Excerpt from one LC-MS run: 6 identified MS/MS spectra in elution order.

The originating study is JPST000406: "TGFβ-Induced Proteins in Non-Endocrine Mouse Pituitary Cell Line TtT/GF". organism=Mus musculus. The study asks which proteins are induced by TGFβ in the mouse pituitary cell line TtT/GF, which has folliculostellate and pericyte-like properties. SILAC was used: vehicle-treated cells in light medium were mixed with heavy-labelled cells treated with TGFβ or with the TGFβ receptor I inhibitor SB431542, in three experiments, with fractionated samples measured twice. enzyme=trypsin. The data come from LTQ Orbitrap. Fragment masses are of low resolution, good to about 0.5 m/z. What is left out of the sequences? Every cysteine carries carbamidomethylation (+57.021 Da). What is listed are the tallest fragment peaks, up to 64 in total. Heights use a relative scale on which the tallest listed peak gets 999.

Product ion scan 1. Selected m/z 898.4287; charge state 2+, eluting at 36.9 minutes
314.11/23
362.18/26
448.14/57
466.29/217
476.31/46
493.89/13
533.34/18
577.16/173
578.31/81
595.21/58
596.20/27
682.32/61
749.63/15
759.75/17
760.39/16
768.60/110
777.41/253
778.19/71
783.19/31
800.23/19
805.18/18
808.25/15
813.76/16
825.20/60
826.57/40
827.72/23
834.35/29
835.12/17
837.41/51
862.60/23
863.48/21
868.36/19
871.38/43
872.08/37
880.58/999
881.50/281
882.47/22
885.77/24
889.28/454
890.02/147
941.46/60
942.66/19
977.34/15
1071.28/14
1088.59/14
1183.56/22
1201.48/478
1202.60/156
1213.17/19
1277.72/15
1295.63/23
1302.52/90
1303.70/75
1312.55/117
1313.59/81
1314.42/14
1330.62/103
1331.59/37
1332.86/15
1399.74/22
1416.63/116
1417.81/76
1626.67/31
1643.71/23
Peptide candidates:
1. ELHNTPYGTTSEPSEK[+6.0201], 99%
PTMs: a heavy SILAC label on K16
Intensity explained: 55%
Protein: BTB/POZ domain-containing protein KCTD5 (Kctd5, Q8VC57)
Measured neutral mass: 1794.843 Da
Fragment matches:
314.11/23 "unknown"
362.18/26 "b3-H2O"
448.14/57 "unknown"
466.29/217 "y4"
476.31/46 "b4-H2O"
493.89/13 "unknown"
533.34/18 "unknown"
577.16/173 "b5-H2O or y5-H2O"
578.31/81 "unknown"
595.21/58 "unknown"
596.20/27 "unknown"
682.32/61 "y6"
749.63/15 "unknown"
759.75/17 "unknown"
760.39/16 "unknown"
768.60/110 "y14-H2O^2+"
777.41/253 "y14^2+"
778.19/71 "unknown"
783.19/31 "y7"
800.23/19 "unknown"
805.18/18 "unknown"
808.25/15 "unknown"
813.76/16 "unknown"
825.20/60 "unknown"
826.57/40 "unknown"
827.72/23 "unknown"
834.35/29 "y15^2+"
835.12/17 "unknown"
837.41/51 "b7-H2O"
862.60/23 "unknown"
863.48/21 "unknown"
868.36/19 "unknown"
871.38/43 "unknown"
872.08/37 "unknown"
880.58/999 "unknown"
881.50/281 "unknown"
882.47/22 "unknown"
885.77/24 "unknown"
889.28/454 "prec-H2O^2+"
890.02/147 "unknown"
941.46/60 "y9"
942.66/19 "y9 isotope"
977.34/15 "unknown"
1071.28/14 "unknown"
1088.59/14 "unknown"
1183.56/22 "unknown"
1201.48/478 "y11"
1202.60/156 "y11 isotope"
1213.17/19 "unknown"
1277.72/15 "unknown"
1295.63/23 "unknown"
1302.52/90 "y12"
1303.70/75 "y12 isotope"
1312.55/117 "b12-H2O"
1313.59/81 "b12-H2O isotope"
1314.42/14 "unknown"
1330.62/103 "b12"
1331.59/37 "b12 isotope"
1332.86/15 "unknown"
1399.74/22 "unknown"
1416.63/116 "y13"
1417.81/76 "y13 isotope"
1626.67/31 "b15-NH3"
1643.71/23 "b15"

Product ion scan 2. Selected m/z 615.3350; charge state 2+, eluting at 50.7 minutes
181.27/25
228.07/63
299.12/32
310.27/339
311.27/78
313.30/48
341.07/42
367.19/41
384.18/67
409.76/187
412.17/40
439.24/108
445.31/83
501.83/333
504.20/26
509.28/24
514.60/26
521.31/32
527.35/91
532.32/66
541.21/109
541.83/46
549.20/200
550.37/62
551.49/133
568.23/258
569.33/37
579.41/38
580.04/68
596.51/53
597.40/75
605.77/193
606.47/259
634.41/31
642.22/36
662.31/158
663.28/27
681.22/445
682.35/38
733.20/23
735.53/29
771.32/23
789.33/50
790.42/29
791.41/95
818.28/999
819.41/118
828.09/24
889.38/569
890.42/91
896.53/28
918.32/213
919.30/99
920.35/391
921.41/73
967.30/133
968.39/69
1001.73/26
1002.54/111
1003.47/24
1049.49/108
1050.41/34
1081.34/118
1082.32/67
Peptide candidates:
1. AGVLAHLEEER[+6.0201], 99%
PTMs: a heavy SILAC label on R11
Intensity explained: 74%
Measured neutral mass: 1228.655 Da
Fragment matches:
181.27/25 "y1"
228.07/63 "b3"
299.12/32 "unknown"
310.27/339 "y2"
311.27/78 "unknown"
313.30/48 "a4"
341.07/42 "unknown"
367.19/41 "unknown"
384.18/67 "a5"
409.76/187 "y6^2+"
412.17/40 "b5"
439.24/108 "y3"
445.31/83 "y7^2+"
501.83/333 "y8^2+"
504.20/26 "unknown"
509.28/24 "unknown"
514.60/26 "unknown"
521.31/32 "a6"
527.35/91 "unknown"
532.32/66 "unknown"
541.21/109 "unknown"
541.83/46 "unknown"
549.20/200 "b6"
550.37/62 "b6 isotope"
551.49/133 "y9^2+"
568.23/258 "y4"
569.33/37 "y4 isotope"
579.41/38 "unknown"
580.04/68 "unknown"
596.51/53 "unknown"
597.40/75 "unknown"
605.77/193 "unknown"
606.47/259 "prec-H2O^2+"
634.41/31 "a7"
642.22/36 "unknown"
662.31/158 "b7"
663.28/27 "unknown"
681.22/445 "y5"
682.35/38 "y5 isotope"
733.20/23 "unknown"
735.53/29 "unknown"
771.32/23 "unknown"
789.33/50 "unknown"
790.42/29 "unknown"
791.41/95 "b8"
818.28/999 "y6"
819.41/118 "y6 isotope"
828.09/24 "unknown"
889.38/569 "y7"
890.42/91 "y7 isotope"
896.53/28 "unknown"
918.32/213 "unknown"
919.30/99 "unknown"
920.35/391 "b9"
921.41/73 "b9 isotope"
967.30/133 "unknown"
968.39/69 "unknown"
1001.73/26 "unknown"
1002.54/111 "y8"
1003.47/24 "y8 isotope"
1049.49/108 "b10"
1050.41/34 "b10 isotope"
1081.34/118 "unknown"
1082.32/67 "unknown"

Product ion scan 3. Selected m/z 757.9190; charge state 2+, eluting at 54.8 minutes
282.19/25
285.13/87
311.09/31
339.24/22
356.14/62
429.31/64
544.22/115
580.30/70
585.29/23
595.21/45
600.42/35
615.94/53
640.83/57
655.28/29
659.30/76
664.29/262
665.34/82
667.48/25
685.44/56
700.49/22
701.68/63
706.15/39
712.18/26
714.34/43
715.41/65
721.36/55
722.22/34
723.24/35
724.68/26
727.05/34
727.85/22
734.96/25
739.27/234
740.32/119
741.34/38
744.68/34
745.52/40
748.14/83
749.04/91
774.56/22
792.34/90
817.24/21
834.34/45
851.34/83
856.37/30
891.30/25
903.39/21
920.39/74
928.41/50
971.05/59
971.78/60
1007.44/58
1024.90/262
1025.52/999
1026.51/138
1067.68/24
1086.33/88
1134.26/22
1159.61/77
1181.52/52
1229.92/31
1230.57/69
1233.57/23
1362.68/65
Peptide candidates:
1. ANVAK[+6.0201]PGLVDDFEK[+6.0201], 99%
PTMs: a heavy SILAC label on K5 and a heavy SILAC label on K14
Intensity explained: 45%
Protein: ATP synthase peripheral stalk subunit d, mitochondrial (Atp5pd, Q9DCX2)
Measured neutral mass: 1513.823 Da
Fragment matches:
282.19/25 "y2"
285.13/87 "b3"
311.09/31 "unknown"
339.24/22 "b4-NH3"
356.14/62 "b4"
429.31/64 "y3"
544.22/115 "y4"
580.30/70 "y10^2+"
585.29/23 "unknown"
595.21/45 "unknown"
600.42/35 "unknown"
615.94/53 "y11^2+"
640.83/57 "unknown"
655.28/29 "unknown"
659.30/76 "y5"
664.29/262 "unknown"
665.34/82 "unknown"
667.48/25 "unknown"
685.44/56 "unknown"
700.49/22 "unknown"
701.68/63 "unknown"
706.15/39 "unknown"
712.18/26 "unknown"
714.34/43 "unknown"
715.41/65 "unknown"
721.36/55 "unknown"
722.22/34 "unknown"
723.24/35 "unknown"
724.68/26 "unknown"
727.05/34 "unknown"
727.85/22 "unknown"
734.96/25 "unknown"
739.27/234 "unknown"
740.32/119 "unknown"
741.34/38 "unknown"
744.68/34 "unknown"
745.52/40 "unknown"
748.14/83 "unknown"
749.04/91 "prec-H2O^2+"
774.56/22 "unknown"
792.34/90 "unknown"
817.24/21 "unknown"
834.34/45 "unknown"
851.34/83 "unknown"
856.37/30 "b9"
891.30/25 "unknown"
903.39/21 "unknown"
920.39/74 "unknown"
928.41/50 "y8"
971.05/59 "unknown"
971.78/60 "unknown"
1007.44/58 "y9-H2O"
1024.90/262 "unknown"
1025.52/999 "y9"
1026.51/138 "y9 isotope"
1067.68/24 "unknown"
1086.33/88 "unknown"
1134.26/22 "unknown"
1159.61/77 "y10"
1181.52/52 "unknown"
1229.92/31 "unknown"
1230.57/69 "y11"
1233.57/23 "b12"
1362.68/65 "b13"

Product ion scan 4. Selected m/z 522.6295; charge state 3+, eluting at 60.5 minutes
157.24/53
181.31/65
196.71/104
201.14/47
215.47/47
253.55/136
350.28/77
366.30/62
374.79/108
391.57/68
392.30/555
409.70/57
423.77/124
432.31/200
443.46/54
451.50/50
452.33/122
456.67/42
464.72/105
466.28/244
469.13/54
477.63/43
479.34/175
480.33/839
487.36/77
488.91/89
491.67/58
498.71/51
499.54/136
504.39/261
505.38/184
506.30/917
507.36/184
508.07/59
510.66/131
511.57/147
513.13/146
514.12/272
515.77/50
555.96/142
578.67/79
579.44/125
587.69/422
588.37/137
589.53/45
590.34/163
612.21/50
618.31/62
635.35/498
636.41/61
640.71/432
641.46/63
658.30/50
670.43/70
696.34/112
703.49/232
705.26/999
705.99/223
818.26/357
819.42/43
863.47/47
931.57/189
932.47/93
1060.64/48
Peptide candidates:
1. K[+6.0201]GVEGLIDIENPNR[+6.0201], 99%
PTMs: a heavy SILAC label on K1 and a heavy SILAC label on R14
Intensity explained: 39%
Protein: 28 kDa heat- and acid-stable phosphoprotein (Pdap1, Q3UHX2)
Measured neutral mass: 1564.867 Da
Fragment matches:
157.24/53 "unknown"
181.31/65 "y1"
196.71/104 "y3^2+"
201.14/47 "unknown"
215.47/47 "unknown"
253.55/136 "unknown"
350.28/77 "unknown"
366.30/62 "unknown"
374.79/108 "y6^2+"
391.57/68 "unknown"
392.30/555 "y3"
409.70/57 "b8^2+"
423.77/124 "unknown"
432.31/200 "y7^2+"
443.46/54 "unknown"
451.50/50 "unknown"
452.33/122 "unknown"
456.67/42 "unknown"
464.72/105 "unknown"
466.28/244 "b9^2+"
469.13/54 "unknown"
477.63/43 "unknown"
479.34/175 "unknown"
480.33/839 "unknown"
487.36/77 "unknown"
488.91/89 "y8^2+"
491.67/58 "unknown"
498.71/51 "unknown"
499.54/136 "unknown"
504.39/261 "unknown"
505.38/184 "unknown"
506.30/917 "y4"
507.36/184 "y4 isotope"
508.07/59 "unknown"
510.66/131 "unknown"
511.57/147 "unknown"
513.13/146 "unknown"
514.12/272 "unknown"
515.77/50 "unknown"
555.96/142 "unknown"
578.67/79 "unknown"
579.44/125 "unknown"
587.69/422 "b11^2+"
588.37/137 "unknown"
589.53/45 "unknown"
590.34/163 "b6"
612.21/50 "unknown"
618.31/62 "y5-NH3"
635.35/498 "y5"
636.41/61 "unknown"
640.71/432 "unknown"
641.46/63 "unknown"
658.30/50 "unknown"
670.43/70 "unknown"
696.34/112 "unknown"
703.49/232 "b7"
705.26/999 "unknown"
705.99/223 "unknown"
818.26/357 "unknown"
819.42/43 "unknown"
863.47/47 "y7"
931.57/189 "b9"
932.47/93 "b9 isotope"
1060.64/48 "b10"

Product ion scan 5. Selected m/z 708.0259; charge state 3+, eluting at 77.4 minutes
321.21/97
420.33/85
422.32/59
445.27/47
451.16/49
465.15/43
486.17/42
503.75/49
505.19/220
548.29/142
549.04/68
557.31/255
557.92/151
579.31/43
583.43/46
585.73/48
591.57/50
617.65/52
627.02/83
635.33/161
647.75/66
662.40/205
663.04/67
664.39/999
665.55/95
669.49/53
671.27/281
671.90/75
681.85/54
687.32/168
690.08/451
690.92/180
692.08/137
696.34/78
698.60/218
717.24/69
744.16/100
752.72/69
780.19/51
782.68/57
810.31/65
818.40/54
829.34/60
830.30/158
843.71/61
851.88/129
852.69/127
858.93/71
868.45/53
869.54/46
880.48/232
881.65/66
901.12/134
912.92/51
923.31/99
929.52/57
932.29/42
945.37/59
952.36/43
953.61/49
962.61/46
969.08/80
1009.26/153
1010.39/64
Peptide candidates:
1. GAALDVHESEPFSFSQGPLK[+6.0201], 90%
PTMs: a heavy SILAC label on K20
Intensity explained: 39%
Protein: C-terminal-binding protein 1 (Ctbp1, O88712)
Measured neutral mass: 2121.056 Da
Fragment matches:
321.21/97 "unknown"
420.33/85 "y4"
422.32/59 "unknown"
445.27/47 "unknown"
451.16/49 "unknown"
465.15/43 "unknown"
486.17/42 "unknown"
503.75/49 "unknown"
505.19/220 "b10^2+"
548.29/142 "y5"
549.04/68 "unknown"
557.31/255 "y10^2+"
557.92/151 "unknown"
579.31/43 "unknown"
583.43/46 "unknown"
585.73/48 "unknown"
591.57/50 "unknown"
617.65/52 "unknown"
627.02/83 "unknown"
635.33/161 "y6"
647.75/66 "unknown"
662.40/205 "unknown"
663.04/67 "unknown"
664.39/999 "b7"
665.55/95 "unknown"
669.49/53 "unknown"
671.27/281 "b13^2+"
671.90/75 "unknown"
681.85/54 "unknown"
687.32/168 "unknown"
690.08/451 "unknown"
690.92/180 "unknown"
692.08/137 "unknown"
696.34/78 "unknown"
698.60/218 "unknown"
717.24/69 "unknown"
744.16/100 "b14^2+"
752.72/69 "unknown"
780.19/51 "unknown"
782.68/57 "unknown"
810.31/65 "unknown"
818.40/54 "unknown"
829.34/60 "unknown"
830.30/158 "unknown"
843.71/61 "unknown"
851.88/129 "b16^2+"
852.69/127 "unknown"
858.93/71 "unknown"
868.45/53 "unknown"
869.54/46 "unknown"
880.48/232 "b9 or b17^2+"
881.65/66 "unknown"
901.12/134 "unknown"
912.92/51 "unknown"
923.31/99 "unknown"
929.52/57 "unknown"
932.29/42 "unknown"
945.37/59 "unknown"
952.36/43 "unknown"
953.61/49 "unknown"
962.61/46 "unknown"
969.08/80 "unknown"
1009.26/153 "b10"
1010.39/64 "b10 isotope"

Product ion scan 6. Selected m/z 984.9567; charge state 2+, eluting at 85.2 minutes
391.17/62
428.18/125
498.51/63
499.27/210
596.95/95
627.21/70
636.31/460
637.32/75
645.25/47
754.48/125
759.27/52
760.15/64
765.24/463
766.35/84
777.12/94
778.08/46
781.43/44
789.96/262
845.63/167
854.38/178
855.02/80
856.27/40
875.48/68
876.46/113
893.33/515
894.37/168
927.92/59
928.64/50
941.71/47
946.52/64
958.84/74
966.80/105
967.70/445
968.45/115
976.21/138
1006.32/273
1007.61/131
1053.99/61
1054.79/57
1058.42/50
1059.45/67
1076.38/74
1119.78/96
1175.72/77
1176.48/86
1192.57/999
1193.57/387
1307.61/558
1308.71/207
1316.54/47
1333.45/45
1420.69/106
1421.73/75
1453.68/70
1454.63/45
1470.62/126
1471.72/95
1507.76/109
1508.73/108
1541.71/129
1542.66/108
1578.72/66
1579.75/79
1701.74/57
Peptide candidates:
1. NFEASLDWLQEHACSR[+6.0201], 99%
PTMs: a heavy SILAC label on R16
Intensity explained: 77%
Protein: Leucine--tRNA ligase, cytoplasmic (Lars1, Q8BMJ2)
Measured neutral mass: 1967.899 Da
Fragment matches:
391.17/62 "b3"
428.18/125 "y3"
498.51/63 "unknown"
499.27/210 "y4"
596.95/95 "y9^2+"
627.21/70 "unknown"
636.31/460 "y5"
637.32/75 "y5 isotope"
645.25/47 "b6-NH3"
754.48/125 "y12^2+"
759.27/52 "b7-H2O"
760.15/64 "unknown"
765.24/463 "y6"
766.35/84 "y6 isotope"
777.12/94 "unknown"
778.08/46 "unknown"
781.43/44 "unknown"
789.96/262 "y13^2+"
845.63/167 "y14-H2O^2+"
854.38/178 "y14^2+"
855.02/80 "unknown"
856.27/40 "unknown"
875.48/68 "y7-H2O"
876.46/113 "y7-NH3"
893.33/515 "y7"
894.37/168 "y7 isotope"
927.92/59 "y15^2+"
928.64/50 "unknown"
941.71/47 "unknown"
946.52/64 "b8-NH3"
958.84/74 "unknown"
966.80/105 "unknown"
967.70/445 "unknown"
968.45/115 "unknown"
976.21/138 "prec-H2O^2+"
1006.32/273 "unknown"
1007.61/131 "unknown"
1053.99/61 "unknown"
1054.79/57 "unknown"
1058.42/50 "b9-H2O"
1059.45/67 "b9-NH3"
1076.38/74 "b9"
1119.78/96 "unknown"
1175.72/77 "unknown"
1176.48/86 "unknown"
1192.57/999 "y9"
1193.57/387 "y9 isotope"
1307.61/558 "y10"
1308.71/207 "y10 isotope"
1316.54/47 "b11-NH3"
1333.45/45 "unknown"
1420.69/106 "y11"
1421.73/75 "y11 isotope"
1453.68/70 "b12-NH3"
1454.63/45 "b12-NH3 isotope"
1470.62/126 "b12"
1471.72/95 "b12 isotope"
1507.76/109 "y12"
1508.73/108 "y12 isotope"
1541.71/129 "b13"
1542.66/108 "b13 isotope"
1578.72/66 "y13"
1579.75/79 "y13 isotope"
1701.74/57 "b14"